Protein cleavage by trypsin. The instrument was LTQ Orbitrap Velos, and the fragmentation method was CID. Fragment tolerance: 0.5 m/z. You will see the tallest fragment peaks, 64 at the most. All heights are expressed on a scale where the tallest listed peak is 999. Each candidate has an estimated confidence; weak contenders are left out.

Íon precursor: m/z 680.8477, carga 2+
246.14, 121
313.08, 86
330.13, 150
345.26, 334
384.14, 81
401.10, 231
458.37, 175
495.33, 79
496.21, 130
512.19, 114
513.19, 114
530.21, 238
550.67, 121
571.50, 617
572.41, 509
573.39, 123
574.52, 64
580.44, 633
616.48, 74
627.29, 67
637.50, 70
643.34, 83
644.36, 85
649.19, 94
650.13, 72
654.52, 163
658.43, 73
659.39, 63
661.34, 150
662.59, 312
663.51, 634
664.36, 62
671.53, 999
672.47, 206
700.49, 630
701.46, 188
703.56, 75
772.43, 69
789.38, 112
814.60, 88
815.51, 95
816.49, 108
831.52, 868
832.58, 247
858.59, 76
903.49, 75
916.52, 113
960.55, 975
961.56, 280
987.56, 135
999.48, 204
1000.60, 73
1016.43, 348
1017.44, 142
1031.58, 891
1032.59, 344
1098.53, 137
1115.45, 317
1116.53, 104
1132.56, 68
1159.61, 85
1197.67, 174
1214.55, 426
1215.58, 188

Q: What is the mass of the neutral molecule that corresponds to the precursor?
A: Evaluating 2 × (m/z − 1.00728) gives 1359.681 Da.

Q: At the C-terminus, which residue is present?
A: Lysine, i.e. K.

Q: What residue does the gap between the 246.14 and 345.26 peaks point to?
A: Gap of 99.12 observed, consistent with residue mass 99.07 for valine (V).

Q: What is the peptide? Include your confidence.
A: SNQAEMQNIVVK (99%)

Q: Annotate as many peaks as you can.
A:
246.14,y2
313.08,b3-NH3
330.13,b3
345.26,y3
384.14,b4-NH3
401.10,b4
458.37,y4
512.19,b5-H2O
513.19,b5-NH3
530.21,b5
572.41,y5
573.39,y5 13C
580.44,y10^2
637.50,y11^2
643.34,b6-H2O
661.34,b6
671.53,precursor-H2O^2
700.49,y6
701.46,y6 13C
772.43,b7-NH3
789.38,b7
831.52,y7
832.58,y7 13C
903.49,b8
960.55,y8
961.56,y8 13C
999.48,b9-NH3
1000.60,b9-NH3 13C
1016.43,b9
1017.44,b9 13C
1031.58,y9
1032.59,y9 13C
1098.53,b10-NH3
1115.45,b10
1116.53,b10 13C
1159.61,y10
1197.67,b11-NH3
1214.55,b11
1215.58,b11 13C

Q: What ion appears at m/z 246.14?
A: That's y2 at m/z 246.14, in other words the last 2 residues (VK), charge 1+.

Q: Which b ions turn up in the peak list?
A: b3, b4, b5, b6, b7, b8, b9, b10 and b11.